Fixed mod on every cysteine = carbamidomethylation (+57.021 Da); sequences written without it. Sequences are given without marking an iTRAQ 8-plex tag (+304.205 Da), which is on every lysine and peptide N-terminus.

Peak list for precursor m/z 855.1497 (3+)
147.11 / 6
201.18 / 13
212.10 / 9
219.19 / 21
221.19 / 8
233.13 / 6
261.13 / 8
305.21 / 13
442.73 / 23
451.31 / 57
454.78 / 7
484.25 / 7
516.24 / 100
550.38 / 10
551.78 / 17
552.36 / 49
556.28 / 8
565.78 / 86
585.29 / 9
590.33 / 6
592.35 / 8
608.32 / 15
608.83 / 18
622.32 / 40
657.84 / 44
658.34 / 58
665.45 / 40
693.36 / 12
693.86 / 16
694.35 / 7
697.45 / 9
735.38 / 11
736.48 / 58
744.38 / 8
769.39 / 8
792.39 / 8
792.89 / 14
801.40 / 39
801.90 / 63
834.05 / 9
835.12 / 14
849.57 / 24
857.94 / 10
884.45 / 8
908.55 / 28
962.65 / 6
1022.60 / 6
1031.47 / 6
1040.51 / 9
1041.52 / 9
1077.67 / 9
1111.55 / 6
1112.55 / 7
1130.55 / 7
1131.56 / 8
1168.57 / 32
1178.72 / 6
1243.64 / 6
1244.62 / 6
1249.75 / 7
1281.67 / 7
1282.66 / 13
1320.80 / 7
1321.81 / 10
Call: AHEGNAM(ox)VIAATDLLALTK
Confidence in the match: almost certain
Mods: oxidation on M7 | Intensity explained: 70% | Bond coverage: 13 of 18 | From protein: Glycine cleavage system P protein (GDCP, B7G5Z8) | Residues: 265-283 | Organism: Phaeodactylum tricornutum | Observed mass: 2562.427 Da | Stretches of unproven order: A1-A6
Assignments:
147.11 / 6 <unknown>
201.18 / 13 <unknown>
212.10 / 9 <unknown>
219.19 / 21 <unknown>
221.19 / 8 <unknown>
233.13 / 6 <unknown>
261.13 / 8 <unknown>
305.21 / 13 <tag ion>
442.73 / 23 <b6++>
451.31 / 57 <y1>
454.78 / 7 <unknown>
484.25 / 7 <unknown>
516.24 / 100 <b7++>
550.38 / 10 <unknown>
551.78 / 17 <unknown>
552.36 / 49 <y2>
556.28 / 8 <unknown>
565.78 / 86 <b8++>
585.29 / 9 <unknown>
590.33 / 6 <unknown>
592.35 / 8 <unknown>
608.32 / 15 <unknown>
608.83 / 18 <unknown>
622.32 / 40 <b9++>
657.84 / 44 <b10++>
658.34 / 58 <b10++ iso1>
665.45 / 40 <y3>
693.36 / 12 <b11++>
693.86 / 16 <b11++ iso1>
694.35 / 7 <unknown>
697.45 / 9 <unknown>
735.38 / 11 <unknown>
736.48 / 58 <y4>
744.38 / 8 <unknown>
769.39 / 8 <unknown>
792.39 / 8 <b13-H2O++>
792.89 / 14 <b13-NH3++>
801.40 / 39 <b13++>
801.90 / 63 <b13++ iso1>
834.05 / 9 <unknown>
835.12 / 14 <unknown>
849.57 / 24 <y5>
857.94 / 10 <b14++>
884.45 / 8 <b6>
908.55 / 28 <unknown>
962.65 / 6 <y6>
1022.60 / 6 <unknown>
1031.47 / 6 <b7>
1040.51 / 9 <unknown>
1041.52 / 9 <unknown>
1077.67 / 9 <y7>
1111.55 / 6 <unknown>
1112.55 / 7 <unknown>
1130.55 / 7 <b8>
1131.56 / 8 <b8 iso1>
1168.57 / 32 <unknown>
1178.72 / 6 <y8>
1243.64 / 6 <b9>
1244.62 / 6 <unknown>
1249.75 / 7 <y9>
1281.67 / 7 <unknown>
1282.66 / 13 <unknown>
1320.80 / 7 <y10>
1321.81 / 10 <y10 iso1>

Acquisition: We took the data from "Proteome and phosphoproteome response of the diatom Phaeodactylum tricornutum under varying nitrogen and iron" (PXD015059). Species: Phaeodactylum tricornutum. The sample: material: cells. Digestion protease: trypsin. Spectrometer: LTQ Orbitrap Velos.